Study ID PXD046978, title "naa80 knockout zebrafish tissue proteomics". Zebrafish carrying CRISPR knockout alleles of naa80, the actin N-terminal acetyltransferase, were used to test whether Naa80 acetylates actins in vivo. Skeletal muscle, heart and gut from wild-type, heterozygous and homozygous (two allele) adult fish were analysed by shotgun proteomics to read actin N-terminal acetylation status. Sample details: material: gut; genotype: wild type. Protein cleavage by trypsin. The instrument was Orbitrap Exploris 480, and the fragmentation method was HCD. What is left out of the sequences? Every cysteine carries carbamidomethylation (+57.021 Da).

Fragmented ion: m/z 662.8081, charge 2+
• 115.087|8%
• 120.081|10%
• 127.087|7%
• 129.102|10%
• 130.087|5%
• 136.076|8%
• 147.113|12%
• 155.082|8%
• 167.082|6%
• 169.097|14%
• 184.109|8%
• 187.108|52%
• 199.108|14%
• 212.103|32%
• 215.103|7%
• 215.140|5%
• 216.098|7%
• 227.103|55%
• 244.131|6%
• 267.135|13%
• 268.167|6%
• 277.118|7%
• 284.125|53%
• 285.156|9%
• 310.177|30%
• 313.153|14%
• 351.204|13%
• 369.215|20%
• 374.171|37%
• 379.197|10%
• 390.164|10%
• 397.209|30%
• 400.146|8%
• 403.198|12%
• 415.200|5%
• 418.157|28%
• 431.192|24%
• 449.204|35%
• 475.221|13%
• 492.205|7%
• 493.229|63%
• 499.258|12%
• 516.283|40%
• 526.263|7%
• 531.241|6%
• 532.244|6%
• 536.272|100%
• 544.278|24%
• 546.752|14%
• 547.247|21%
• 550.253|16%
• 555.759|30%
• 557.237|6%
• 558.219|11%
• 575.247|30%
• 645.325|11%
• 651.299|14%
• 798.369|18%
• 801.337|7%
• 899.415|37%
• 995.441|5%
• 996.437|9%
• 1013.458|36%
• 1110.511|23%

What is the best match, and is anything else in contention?
DVPNTFDPEYK
Probability correct: 99%
Alternatives: nothing close

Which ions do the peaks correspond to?
* 120.081 = F immonium
* 129.102 = y1-H2O
* 130.087 = y1-NH3
* 136.076 = Y immonium
* 147.113 = y1
* 187.108 = a2
* 215.103 = b2
* 310.177 = y2
* 313.153 = internal-PNT
* 390.164 = internal-PEY
* 536.272 = y4
* 546.752 = y9-H2O++
* 547.247 = y9-NH3++
* 555.759 = y9++
* 575.247 = internal-PNTFD
* 651.299 = y5
* 798.369 = y6
* 899.415 = y7
* 995.441 = y8-H2O
* 996.437 = y8-NH3
* 1013.458 = y8
* 1110.511 = y9